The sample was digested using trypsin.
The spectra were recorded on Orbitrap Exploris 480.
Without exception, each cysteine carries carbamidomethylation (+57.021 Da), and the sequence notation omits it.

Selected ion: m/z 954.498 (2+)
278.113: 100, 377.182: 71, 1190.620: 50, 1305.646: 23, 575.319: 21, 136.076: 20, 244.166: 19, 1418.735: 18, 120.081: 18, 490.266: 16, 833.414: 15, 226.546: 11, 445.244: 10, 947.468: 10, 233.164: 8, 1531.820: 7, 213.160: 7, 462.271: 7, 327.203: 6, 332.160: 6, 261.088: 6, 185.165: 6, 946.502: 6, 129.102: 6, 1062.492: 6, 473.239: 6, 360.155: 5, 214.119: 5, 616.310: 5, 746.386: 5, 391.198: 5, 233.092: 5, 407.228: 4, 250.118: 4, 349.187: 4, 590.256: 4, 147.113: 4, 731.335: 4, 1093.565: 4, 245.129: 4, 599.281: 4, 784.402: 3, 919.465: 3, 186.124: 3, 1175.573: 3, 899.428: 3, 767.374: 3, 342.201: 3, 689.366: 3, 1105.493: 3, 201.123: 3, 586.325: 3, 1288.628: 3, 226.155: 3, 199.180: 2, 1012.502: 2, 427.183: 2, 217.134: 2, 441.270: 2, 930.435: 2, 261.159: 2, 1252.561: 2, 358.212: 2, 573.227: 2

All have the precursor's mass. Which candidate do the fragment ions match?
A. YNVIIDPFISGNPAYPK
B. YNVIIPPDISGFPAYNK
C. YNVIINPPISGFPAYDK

Candidate A. In terms of matched b and y ions, the counts are 16 for A, 8 for B and 7 for C.

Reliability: firm, 99%
Peak labels:
147.113	y1
244.166	y2
407.228	y3
575.319	y5
689.366	y6
746.386	y7
833.414	y8
946.502	y9
1093.565	y10
1190.620	y11
1305.646	y12
1418.735	y13
1531.820	y14
278.113	b2
377.182	b3
490.266	b4
129.102	y1-H2O
226.155	y2-H2O
1288.628	y12-NH3
261.088	b2-NH3
360.155	b3-NH3
473.239	b4-NH3
586.325	b5-NH3
250.118	a2
349.187	a3
462.271	a4
185.165	int. VI-CO
186.124	int. NV-CO
201.123	int. IS
213.160	int. VI
214.119	int. NV
217.134	int. PF-CO
233.164	int. FI-CO
245.129	int. PF
261.159	int. FI
327.203	int. NVI
332.160	int. PAY
342.201	int. IID
358.212	int. PFI
441.270	int. VIID
445.244	int. PFIS
616.310	int. PFISGN
120.081	imm(F)
136.076	imm(Y)